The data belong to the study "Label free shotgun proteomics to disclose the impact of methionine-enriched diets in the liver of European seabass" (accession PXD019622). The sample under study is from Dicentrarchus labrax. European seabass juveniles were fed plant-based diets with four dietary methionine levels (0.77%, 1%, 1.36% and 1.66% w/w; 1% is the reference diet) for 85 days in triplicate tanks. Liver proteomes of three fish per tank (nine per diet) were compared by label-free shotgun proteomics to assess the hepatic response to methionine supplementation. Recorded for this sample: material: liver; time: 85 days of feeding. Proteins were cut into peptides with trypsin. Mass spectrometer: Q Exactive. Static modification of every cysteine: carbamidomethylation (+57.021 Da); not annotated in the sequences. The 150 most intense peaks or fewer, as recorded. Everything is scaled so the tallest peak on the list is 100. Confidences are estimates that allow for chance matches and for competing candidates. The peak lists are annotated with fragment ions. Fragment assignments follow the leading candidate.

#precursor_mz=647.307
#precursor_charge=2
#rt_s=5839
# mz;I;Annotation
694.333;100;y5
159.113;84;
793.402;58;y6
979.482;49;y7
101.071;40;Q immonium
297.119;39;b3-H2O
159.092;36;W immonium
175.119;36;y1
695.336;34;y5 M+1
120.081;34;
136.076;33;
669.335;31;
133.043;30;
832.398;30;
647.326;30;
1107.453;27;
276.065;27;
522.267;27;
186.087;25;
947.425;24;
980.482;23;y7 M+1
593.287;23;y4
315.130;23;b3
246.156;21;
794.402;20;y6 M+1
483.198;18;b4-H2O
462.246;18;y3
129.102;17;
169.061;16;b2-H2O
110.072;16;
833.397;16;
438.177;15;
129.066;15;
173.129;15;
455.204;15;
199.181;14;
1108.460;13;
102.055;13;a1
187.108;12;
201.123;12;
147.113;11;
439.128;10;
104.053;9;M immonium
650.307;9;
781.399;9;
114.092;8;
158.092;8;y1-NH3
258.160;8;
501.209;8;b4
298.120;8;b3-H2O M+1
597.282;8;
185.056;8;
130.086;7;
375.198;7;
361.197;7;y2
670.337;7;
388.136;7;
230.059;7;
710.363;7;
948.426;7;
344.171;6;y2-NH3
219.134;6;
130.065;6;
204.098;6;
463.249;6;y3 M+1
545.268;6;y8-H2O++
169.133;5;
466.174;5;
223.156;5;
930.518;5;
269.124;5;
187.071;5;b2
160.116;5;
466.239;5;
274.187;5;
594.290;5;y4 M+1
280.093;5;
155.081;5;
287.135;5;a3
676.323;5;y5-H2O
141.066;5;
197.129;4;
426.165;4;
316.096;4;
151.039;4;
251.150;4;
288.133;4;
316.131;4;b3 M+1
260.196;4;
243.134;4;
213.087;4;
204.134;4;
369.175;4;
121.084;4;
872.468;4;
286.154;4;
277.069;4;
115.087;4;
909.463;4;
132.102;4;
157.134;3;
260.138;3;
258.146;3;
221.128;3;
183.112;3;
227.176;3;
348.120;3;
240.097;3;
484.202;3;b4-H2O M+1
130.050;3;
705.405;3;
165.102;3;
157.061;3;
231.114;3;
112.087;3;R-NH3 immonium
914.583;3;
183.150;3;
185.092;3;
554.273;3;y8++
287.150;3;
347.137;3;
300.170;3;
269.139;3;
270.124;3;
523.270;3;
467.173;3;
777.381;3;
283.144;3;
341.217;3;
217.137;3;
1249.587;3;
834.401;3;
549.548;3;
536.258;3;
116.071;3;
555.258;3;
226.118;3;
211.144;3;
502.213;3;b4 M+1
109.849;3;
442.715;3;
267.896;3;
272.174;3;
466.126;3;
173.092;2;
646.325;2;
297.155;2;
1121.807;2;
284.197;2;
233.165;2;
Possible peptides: {"EGQWVTMTWR": 0.99}
Modified residues: none; Theoretical neutral mass: 1292.5972 Da; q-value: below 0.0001; Neutral mass: 1292.599 Da